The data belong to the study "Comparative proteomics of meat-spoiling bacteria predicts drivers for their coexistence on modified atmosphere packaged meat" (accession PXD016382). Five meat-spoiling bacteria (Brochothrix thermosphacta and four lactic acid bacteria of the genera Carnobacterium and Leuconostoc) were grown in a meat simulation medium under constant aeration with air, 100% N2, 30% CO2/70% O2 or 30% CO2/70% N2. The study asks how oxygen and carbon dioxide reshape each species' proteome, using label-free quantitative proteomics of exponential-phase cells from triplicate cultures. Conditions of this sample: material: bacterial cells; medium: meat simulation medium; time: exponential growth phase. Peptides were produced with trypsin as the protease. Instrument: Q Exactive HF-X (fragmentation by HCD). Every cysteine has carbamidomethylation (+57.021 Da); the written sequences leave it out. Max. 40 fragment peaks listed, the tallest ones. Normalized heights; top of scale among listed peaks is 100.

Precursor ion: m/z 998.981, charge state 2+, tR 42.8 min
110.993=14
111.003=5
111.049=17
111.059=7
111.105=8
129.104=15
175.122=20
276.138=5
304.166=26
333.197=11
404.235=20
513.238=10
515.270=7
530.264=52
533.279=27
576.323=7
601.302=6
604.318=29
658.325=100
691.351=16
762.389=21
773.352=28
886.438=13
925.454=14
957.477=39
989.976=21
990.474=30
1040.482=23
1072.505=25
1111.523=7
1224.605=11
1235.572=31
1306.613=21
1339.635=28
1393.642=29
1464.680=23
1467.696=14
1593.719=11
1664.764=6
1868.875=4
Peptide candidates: {"KGFAEASAYDAIDGAPEER": "99%"}
Theoretical neutral mass: 1995.9174 Da
Intensity explained: 91%
Bonds covered: 15 of 18
Source protein: Elongation factor Tu (tuf, A0A1D2KGU1)
Protein's organism: Brochothrix thermosphacta
Neutral mass: 1995.947 Da
Fragment assignments: y1 +R = 175.122, y2 +E = 304.166, y4 +PE = 530.264, y5 +A = 601.302, y6 +G = 658.325, y7 +D = 773.352, y8 +I = 886.438, y9 +A = 957.477, y10 +D = 1072.505, y11 +Y = 1235.572, y12 +A = 1306.613, y13 +S = 1393.642, y14 +A = 1464.680, y15 +E = 1593.719, y16 +A = 1664.764, b3 +KGF = 333.197, b4 +A = 404.235, b5 +E = 533.279, b6 +A = 604.318, b7 +S = 691.351, b8 +A = 762.389, b9 +Y = 925.454, b10 +D = 1040.482, b11 +A = 1111.523, b12 +I = 1224.605, b13 +D = 1339.635, b15 +GA = 1467.696, y4-NH3 = 513.238, b5-H2O = 515.270, a6 = 576.323, parent-H2O^2 = 989.976, parent-NH3^2 = 990.474, int GFA = 276.138